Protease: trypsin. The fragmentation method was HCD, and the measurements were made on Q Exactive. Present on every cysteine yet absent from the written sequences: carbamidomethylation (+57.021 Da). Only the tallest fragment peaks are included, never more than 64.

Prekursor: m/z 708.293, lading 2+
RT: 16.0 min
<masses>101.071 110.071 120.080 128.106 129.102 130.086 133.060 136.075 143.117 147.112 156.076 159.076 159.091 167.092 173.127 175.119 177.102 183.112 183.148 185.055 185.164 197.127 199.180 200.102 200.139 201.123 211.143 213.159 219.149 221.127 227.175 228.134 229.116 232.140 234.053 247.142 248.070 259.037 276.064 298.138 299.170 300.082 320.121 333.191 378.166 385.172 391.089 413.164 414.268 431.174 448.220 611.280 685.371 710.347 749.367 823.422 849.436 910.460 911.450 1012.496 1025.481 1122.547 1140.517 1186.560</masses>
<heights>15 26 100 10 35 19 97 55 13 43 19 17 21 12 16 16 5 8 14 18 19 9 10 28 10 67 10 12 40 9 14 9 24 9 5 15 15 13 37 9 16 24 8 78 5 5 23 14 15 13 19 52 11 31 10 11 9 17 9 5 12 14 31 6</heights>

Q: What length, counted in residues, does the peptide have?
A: 11 residues in total.

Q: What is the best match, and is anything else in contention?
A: DCDDSLVYDWK (0.99)

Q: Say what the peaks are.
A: {"333.191": "y2", "136.075": "imm Y", "611.280": "y4", "147.112": "y1", "276.064": "b2", "129.102": "y1-18", "710.347": "y5", "1140.517": "y9", "391.089": "b3", "159.091": "imm W", "448.220": "y3", "130.086": "y1-17", "910.460": "y7", "248.070": "a2", "431.174": "DDSL internal", "1025.481": "y8", "823.422": "y6", "378.166": "VYD internal"}

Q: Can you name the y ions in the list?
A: y1, y2, y3, y4, y5, y6, y7, y8 and y9.